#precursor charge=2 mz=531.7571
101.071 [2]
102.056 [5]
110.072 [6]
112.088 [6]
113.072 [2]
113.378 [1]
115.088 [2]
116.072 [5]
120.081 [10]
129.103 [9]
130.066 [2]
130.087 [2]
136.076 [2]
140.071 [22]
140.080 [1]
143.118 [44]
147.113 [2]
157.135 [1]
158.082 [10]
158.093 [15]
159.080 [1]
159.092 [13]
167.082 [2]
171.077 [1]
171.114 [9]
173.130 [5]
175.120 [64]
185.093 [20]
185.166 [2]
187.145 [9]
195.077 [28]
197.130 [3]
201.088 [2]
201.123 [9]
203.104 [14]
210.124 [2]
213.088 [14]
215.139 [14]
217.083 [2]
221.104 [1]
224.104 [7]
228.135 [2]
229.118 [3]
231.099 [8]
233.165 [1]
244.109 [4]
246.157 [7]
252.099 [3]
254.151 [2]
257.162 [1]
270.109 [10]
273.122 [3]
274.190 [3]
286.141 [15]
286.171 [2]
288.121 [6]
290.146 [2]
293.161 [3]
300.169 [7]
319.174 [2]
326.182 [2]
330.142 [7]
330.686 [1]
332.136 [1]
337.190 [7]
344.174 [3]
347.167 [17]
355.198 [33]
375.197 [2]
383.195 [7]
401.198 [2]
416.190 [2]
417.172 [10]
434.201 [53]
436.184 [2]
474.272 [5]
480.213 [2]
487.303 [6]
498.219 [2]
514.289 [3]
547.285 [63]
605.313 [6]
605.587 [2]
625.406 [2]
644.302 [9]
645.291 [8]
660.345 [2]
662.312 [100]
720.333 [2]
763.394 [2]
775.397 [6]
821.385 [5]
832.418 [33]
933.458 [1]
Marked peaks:
  175.12 y1 +R
  290.15 y2 +D
  347.17 y3 +G
  434.20 y4 +S
  547.29 y5 +L
  662.31 y6 +D
  775.40 y7 +I
  832.42 y8 +G
  933.46 y9 +T
  231.10 b2 +ET
  288.12 b3 +G
  401.20 b4 +I
  158.09 y1-NH3
  273.12 y2-NH3
  330.14 y3-NH3
  416.19 y4-H2O
  417.17 y4-NH3
  644.30 y6-H2O
  645.29 y6-NH3
  213.09 b2-H2O
  270.11 b3-H2O
  383.20 b4-H2O
  498.22 b5-H2O
  102.06 a1
  203.10 a2
  143.12 int(GI-CO)
  171.11 int(GI)
  173.13 int(LS-CO)
  201.12 int(LS)
  229.12 int(ID)
  286.14 int(GID)
  112.09 imm R-NH3
Proposed peptide: ETGIDLSGDR 99%
Modifications: none | Molecular formula: C42H71N13O19 | Calculated monoisotopic mass: 1061.4989 Da | Share of listed intensity explained: 64% | Order not fixed by the main ion series: none

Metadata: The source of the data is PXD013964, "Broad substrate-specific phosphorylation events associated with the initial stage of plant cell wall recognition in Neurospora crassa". The sample analysed here came from Neurospora crassa. The sample: strain: FGSC 2489; genotype: wild type; medium: Vogel's salts, pre-grown on 2% sucrose; treatment: cellobiose; dose: 0.5%; time: 2 minute. For digestion, trypsin was used. Mass spectrometer: Q Exactive.